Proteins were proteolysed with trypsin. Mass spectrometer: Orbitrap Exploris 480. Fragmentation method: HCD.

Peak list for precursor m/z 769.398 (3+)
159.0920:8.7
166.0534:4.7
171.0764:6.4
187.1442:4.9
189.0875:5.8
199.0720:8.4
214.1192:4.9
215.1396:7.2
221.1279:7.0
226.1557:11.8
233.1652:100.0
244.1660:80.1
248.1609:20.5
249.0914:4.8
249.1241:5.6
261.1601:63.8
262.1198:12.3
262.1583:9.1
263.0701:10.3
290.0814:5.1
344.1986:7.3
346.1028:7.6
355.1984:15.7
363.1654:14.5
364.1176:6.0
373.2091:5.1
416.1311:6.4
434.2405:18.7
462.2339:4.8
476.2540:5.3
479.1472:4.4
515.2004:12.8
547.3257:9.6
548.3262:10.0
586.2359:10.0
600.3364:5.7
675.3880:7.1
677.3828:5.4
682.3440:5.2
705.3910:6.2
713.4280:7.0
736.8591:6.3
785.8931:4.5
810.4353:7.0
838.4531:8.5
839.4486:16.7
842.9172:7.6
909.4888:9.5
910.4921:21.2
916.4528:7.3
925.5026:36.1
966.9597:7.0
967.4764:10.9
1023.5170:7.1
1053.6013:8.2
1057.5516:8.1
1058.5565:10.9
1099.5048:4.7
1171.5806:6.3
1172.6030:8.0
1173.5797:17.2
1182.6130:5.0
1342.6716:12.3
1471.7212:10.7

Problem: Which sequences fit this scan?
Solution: IFLTFNVEC[+57.0215]EKPDINIEPK (0.99)

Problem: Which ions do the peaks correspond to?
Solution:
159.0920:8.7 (unassigned)
166.0534:4.7 (unassigned)
171.0764:6.4 (unassigned)
187.1442:4.9 (internal LT-CO)
189.0875:5.8 (unassigned)
199.0720:8.4 (unassigned)
214.1192:4.9 (internal NV)
215.1396:7.2 (internal LT)
221.1279:7.0 (internal TF-CO)
226.1557:11.8 (y2-H2O)
233.1652:100.0 (a2)
244.1660:80.1 (y2)
248.1609:20.5 (unassigned)
249.0914:4.8 (unassigned)
249.1241:5.6 (internal TF)
261.1601:63.8 (b2)
262.1198:12.3 (internal FN)
262.1583:9.1 (unassigned)
263.0701:10.3 (unassigned)
290.0814:5.1 (internal EC[+57.0215])
344.1986:7.3 (unassigned)
346.1028:7.6 (unassigned)
355.1984:15.7 (y3-H2O)
363.1654:14.5 (internal TFN)
364.1176:6.0 (unassigned)
373.2091:5.1 (y3)
416.1311:6.4 (unassigned)
434.2405:18.7 (unassigned)
462.2339:4.8 (internal TFNV)
476.2540:5.3 (internal LTFN)
479.1472:4.4 (unassigned)
515.2004:12.8 (unassigned)
547.3257:9.6 (unassigned)
548.3262:10.0 (unassigned)
586.2359:10.0 (unassigned)
600.3364:5.7 (y5)
675.3880:7.1 (unassigned)
677.3828:5.4 (unassigned)
682.3440:5.2 (b11-H2O²⁺)
705.3910:6.2 (unassigned)
713.4280:7.0 (y6)
736.8591:6.3 (unassigned)
785.8931:4.5 (y13²⁺)
810.4353:7.0 (y7-H2O)
838.4531:8.5 (unassigned)
839.4486:16.7 (unassigned)
842.9172:7.6 (y14²⁺)
909.4888:9.5 (unassigned)
910.4921:21.2 (unassigned)
916.4528:7.3 (y15²⁺)
925.5026:36.1 (y8)
966.9597:7.0 (unassigned)
967.4764:10.9 (unassigned)
1023.5170:7.1 (y17²⁺)
1053.6013:8.2 (y9)
1057.5516:8.1 (unassigned)
1058.5565:10.9 (unassigned)
1099.5048:4.7 (unassigned)
1171.5806:6.3 (unassigned)
1172.6030:8.0 (unassigned)
1173.5797:17.2 (unassigned)
1182.6130:5.0 (unassigned)
1342.6716:12.3 (y11)
1471.7212:10.7 (y12)

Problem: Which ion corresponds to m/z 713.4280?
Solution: That's y6 at m/z 713.4280, in other words the last 6 residues (INIEPK), charge 1+.

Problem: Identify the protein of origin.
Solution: CS domain-containing protein (101746199, A0A8R2ANE1), residues 19 to 37.